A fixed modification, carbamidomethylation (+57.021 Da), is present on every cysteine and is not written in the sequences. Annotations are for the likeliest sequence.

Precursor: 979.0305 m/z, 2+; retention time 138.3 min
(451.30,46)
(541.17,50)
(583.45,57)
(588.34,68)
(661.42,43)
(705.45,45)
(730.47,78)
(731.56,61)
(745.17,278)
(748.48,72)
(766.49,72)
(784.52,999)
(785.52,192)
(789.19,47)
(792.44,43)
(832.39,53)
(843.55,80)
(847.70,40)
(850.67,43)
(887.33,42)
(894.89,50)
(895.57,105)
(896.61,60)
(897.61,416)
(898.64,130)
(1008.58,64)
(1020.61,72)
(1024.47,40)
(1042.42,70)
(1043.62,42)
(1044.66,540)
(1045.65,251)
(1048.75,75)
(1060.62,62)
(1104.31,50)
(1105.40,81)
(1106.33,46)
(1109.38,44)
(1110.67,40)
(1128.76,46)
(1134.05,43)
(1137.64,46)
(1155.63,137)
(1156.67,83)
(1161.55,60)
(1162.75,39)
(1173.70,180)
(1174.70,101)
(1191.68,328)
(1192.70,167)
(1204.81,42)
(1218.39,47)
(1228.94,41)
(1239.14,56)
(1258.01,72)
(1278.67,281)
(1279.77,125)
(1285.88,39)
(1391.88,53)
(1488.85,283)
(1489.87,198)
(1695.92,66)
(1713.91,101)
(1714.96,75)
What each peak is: y8 = 784.52; y10 = 1044.66; y9 = 897.61; y11 = 1191.68; y14 = 1488.85; y12 = 1278.67; y14 2+ = 745.17; y10 iso1 = 1045.65; y14 iso1 = 1489.87; y8 iso1 = 785.52; b10 or y11-H2O = 1173.70; y11 iso1 = 1192.70; b10-H2O = 1155.63; y9 iso1 = 898.64; y12 iso1 = 1279.77; b8-H2O = 895.57; b16 = 1713.91; b10-H2O iso1 = 1156.67; b16 iso1 = 1714.96; b7-H2O = 748.48; y6 = 588.34; b16-H2O = 1695.92; b9 = 1060.62; b8-H2O iso1 = 896.61; y13 = 1391.88; b4-H2O = 451.30; b6-H2O = 661.42
Possible sequences: {"FFSSPLSFFLPVGSTVPK": "99%"}
Mods: none | Formula: C97H141N19O24 | Mass error: +3.5 ppm | Matched intensity: 73% | Backbone bonds with an ion: 9 of 17 | Protein match: Putative recombinase (Q8GJF8) | Order not fixed by the main ion series: F1-S4, P11-V12, G13-V16, P17-K18

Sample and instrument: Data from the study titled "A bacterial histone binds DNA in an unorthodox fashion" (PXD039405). Experimental condition: organism: Bdellovibrio bacteriovorus; material: cells; extract: sucrose gradient top fraction (soluble cytosolic proteins); method: LTQ Orbitrap Velos, CID, 120 min stepped gradient. Digest: trypsin. Peptides were fragmented with CID. The fragment scans are low resolution (about ±0.5 m/z).